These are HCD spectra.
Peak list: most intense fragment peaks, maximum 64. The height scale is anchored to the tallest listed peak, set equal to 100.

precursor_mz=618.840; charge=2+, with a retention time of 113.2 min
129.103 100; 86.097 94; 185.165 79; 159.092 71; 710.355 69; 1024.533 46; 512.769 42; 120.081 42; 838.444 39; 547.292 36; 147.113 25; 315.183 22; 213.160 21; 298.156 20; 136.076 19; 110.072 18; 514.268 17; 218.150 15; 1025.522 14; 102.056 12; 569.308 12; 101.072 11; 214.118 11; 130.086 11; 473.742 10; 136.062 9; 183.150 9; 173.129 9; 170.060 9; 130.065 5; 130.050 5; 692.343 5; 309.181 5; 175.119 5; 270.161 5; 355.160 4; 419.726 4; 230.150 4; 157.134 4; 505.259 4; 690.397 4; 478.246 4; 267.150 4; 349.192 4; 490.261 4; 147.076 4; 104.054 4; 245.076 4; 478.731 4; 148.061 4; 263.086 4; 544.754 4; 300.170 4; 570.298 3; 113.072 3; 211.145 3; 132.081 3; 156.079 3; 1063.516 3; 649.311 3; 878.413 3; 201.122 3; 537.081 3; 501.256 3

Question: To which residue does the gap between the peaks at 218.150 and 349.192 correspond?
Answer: That is a gap of 131.042, so it matches methionine (M) (residue mass 131.040).

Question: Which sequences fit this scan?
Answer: VIWKYPTMAK (90%)

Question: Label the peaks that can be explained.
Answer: y1-H2O at 129.103, immonium L/I at 86.097, a2 at 185.165, immonium W at 159.092, y6 at 710.355, y8 at 1024.533, y8++ at 512.769, y7 at 838.444, y5 at 547.292, y1 at 147.113, int. WK at 315.183, b2 at 213.160, immonium Y at 136.076, y2 at 218.150, y9++ at 569.308, y1-NH3 at 130.086, y6-H2O at 692.343, y7++ at 419.726, b5 at 690.397, int. WKY at 478.246, y3 at 349.192, immonium M at 104.054, int. IW at 300.170, y2-NH3 at 201.122

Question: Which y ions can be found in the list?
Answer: y1, y2, y3, y5, y6, y7, y8 and y9.

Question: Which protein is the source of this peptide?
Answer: Cell division cycle protein 20 homolog (CDC20, Q12834), residues 426 to 435.

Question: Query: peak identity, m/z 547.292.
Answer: The ion y5 accounts for m/z 547.292: the last 5 residues (PTMAK), charge 1+.